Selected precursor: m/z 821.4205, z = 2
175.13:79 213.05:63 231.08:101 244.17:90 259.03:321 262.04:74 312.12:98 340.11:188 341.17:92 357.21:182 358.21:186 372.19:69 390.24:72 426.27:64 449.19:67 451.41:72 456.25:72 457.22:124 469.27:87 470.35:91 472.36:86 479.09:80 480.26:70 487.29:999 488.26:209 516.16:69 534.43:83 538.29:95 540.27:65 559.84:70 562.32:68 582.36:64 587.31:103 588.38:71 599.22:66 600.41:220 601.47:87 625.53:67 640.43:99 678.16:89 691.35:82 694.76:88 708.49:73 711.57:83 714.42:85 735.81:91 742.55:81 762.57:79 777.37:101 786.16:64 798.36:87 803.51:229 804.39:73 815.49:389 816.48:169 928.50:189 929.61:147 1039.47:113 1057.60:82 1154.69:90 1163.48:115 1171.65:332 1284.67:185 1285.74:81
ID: EEVLDQLSQLPQDK, probability 0.99
Chemical formula: C70H116N18O27
Calculated monoisotopic mass: 1640.8257 Da
Matched intensity: 54%
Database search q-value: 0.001
What each peak is: 262.04 (y2+ +DK), 390.24 (y3+ +Q), 487.29 (y4+ +P), 600.41 (y5+ +L), 815.49 (y7+ +SQ), 928.50 (y8+ +L), 1171.65 (y10+ +DQ), 1284.67 (y11+ +L), 259.03 (b2+ +EE), 358.21 (b3+ +V), 714.42 (b6+ +LDQ), 244.17 (y2-H2O+), 372.19 (y3-H2O+), 469.27 (y4-H2O+), 470.35 (y4-NH3+), 582.36 (y5-H2O+), 1154.69 (y10-NH3+), 340.11 (b3-H2O+), 231.08 (a2+), 488.26 (y4+ M+1), 601.47 (y5+ M+1), 816.48 (y7+ M+1), 1285.74 (y11+ M+1)

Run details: The sample: organism: enrichment culture (Acetobacterium wieringae and Comamonas sp.); material: cells; medium: H2/bicarbonate minimal medium; treatment: isoprene; time: 10 days. Digestion enzyme: trypsin. Instrument: Orbitrap Fusion Lumos (fragmentation by HCD). Low-resolution MS/MS; allow 0.5 m/z on fragment masses.